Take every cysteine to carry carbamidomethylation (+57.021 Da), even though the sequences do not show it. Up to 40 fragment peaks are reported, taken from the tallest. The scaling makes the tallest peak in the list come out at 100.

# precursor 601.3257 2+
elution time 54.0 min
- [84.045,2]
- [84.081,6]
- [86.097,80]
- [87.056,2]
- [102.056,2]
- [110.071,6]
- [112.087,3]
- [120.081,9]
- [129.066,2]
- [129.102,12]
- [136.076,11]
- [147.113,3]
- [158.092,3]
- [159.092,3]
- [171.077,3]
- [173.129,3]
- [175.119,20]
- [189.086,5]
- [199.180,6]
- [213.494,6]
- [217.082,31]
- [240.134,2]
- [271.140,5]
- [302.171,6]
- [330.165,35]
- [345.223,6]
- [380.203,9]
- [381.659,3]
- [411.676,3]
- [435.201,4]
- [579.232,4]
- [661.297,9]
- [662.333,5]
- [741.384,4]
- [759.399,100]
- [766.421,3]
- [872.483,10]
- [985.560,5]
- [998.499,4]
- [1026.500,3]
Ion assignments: 175.12 (y1), 345.22 (y3), 759.40 (y7), 380.20 (y7++), 872.48 (y8), 985.56 (y9), 217.08 (b2), 330.17 (b3), 158.09 (y1-NH3), 741.38 (y7-H2O), 189.09 (a2), 302.17 (a3), 84.05 (imm E-H2O), 86.10 (imm L/I), 102.06 (imm E), 112.09 (imm R-NH3)
Candidate: TDIIPSTEGIR
Assignment confidence: near certain, 99%
Modifications: none; Theoretical neutral mass: 1200.6350 Da; Backbone bonds with an ion: 5 of 10; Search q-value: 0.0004; Observed mass: 1200.637 Da; Stretches of unproven order: T1-D2, P5-E8, G9-I10

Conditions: The sample was sourced from Dreissena polymorpha. Protease used: trypsin. Acquisition was done on Q Exactive HF.